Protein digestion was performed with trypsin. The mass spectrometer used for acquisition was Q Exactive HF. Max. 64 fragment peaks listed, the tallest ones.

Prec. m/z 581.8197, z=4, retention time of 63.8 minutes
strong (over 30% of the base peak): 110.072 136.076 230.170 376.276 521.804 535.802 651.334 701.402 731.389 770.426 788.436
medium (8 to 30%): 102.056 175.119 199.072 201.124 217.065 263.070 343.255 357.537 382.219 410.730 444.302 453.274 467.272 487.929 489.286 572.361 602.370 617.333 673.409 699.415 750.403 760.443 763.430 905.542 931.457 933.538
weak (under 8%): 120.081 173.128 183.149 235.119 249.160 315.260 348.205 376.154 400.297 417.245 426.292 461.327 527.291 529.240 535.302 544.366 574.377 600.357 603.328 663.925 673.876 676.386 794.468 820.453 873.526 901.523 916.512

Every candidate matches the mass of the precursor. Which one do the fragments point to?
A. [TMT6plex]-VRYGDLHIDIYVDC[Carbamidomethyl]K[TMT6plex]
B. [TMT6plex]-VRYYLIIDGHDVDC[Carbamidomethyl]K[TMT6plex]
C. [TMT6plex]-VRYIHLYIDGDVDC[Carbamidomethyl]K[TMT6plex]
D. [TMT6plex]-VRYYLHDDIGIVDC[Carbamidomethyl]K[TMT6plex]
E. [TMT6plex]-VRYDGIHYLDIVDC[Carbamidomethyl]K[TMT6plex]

Candidate E, [TMT6plex]-VRYDGIHYLDIVDC[Carbamidomethyl]K[TMT6plex]. The b and y ions that match come to 9 for A, 3 for B, 3 for C, 5 for D and 15 for E.

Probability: 99%
Labelled peaks: 376.276 y1 +K[TMT6plex], 651.334 y3 +DC[Carbamidomethyl], 750.403 y4 +V, 763.430 b4, 382.219 b4^2, 820.453 b5 +G, 410.730 b5^2, 933.538 b6 +I, 467.272 b6^2, 535.802 b7^2 +H, 357.537 b7^3, 617.333 b8^2 +Y, 673.876 b9^2 +L, 731.389 b10^2 +D, 487.929 b10^3, 916.512 b6-17, 527.291 b7-17^2, 905.542 a6, 529.240 int HYLD, 110.072 Imm-H, 136.076 Imm-Y, 230.170 cleaved tag